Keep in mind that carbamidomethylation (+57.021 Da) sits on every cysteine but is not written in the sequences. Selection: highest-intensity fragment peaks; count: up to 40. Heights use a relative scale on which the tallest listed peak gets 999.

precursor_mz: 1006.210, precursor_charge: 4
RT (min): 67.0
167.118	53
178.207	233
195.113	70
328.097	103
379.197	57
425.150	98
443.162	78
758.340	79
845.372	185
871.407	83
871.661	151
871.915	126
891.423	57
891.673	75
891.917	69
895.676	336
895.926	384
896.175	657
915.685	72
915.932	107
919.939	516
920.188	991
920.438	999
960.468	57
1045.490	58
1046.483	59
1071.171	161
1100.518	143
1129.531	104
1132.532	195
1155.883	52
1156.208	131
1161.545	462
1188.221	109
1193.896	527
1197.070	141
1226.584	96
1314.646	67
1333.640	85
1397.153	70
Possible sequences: no peptide assigned
Observed mass: 4020.811 Da

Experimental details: The sample originates from Macaca mulatta. Sample details: material: depleted plasma; health: cortical injury of primary motor cortex; time: 14 days after injury (before second infusion). The digestion used trypsin. Instrument: Orbitrap Fusion Lumos (fragmentation by HCD).